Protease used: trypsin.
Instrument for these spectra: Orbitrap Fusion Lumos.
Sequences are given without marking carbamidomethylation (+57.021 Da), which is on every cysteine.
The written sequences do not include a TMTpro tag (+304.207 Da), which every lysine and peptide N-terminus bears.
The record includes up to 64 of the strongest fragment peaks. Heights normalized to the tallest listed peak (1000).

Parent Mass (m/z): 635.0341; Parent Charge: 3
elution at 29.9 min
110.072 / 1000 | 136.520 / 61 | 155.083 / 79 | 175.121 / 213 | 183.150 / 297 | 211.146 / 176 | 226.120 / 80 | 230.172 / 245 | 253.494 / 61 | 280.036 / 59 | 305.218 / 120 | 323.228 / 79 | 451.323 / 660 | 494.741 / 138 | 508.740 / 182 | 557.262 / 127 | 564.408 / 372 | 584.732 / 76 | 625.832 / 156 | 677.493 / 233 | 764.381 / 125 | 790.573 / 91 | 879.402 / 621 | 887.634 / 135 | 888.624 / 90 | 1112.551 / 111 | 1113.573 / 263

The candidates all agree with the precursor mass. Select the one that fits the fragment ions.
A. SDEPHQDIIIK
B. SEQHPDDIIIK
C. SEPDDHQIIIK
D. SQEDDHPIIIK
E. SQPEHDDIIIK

D, i.e. SQEDDHPIIIK.

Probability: 0.99
Peaks accounted for: 451.323 -> y1, 564.408 -> y2, 677.493 -> y3, 790.573 -> y4, 887.634 -> y5, 764.381 -> b4, 879.402 -> b5, 508.740 -> b6²⁺, 557.262 -> b7²⁺, 183.150 -> int(PI-CO), 211.146 -> int(PI), 110.072 -> Imm-H, 305.218 -> tag ion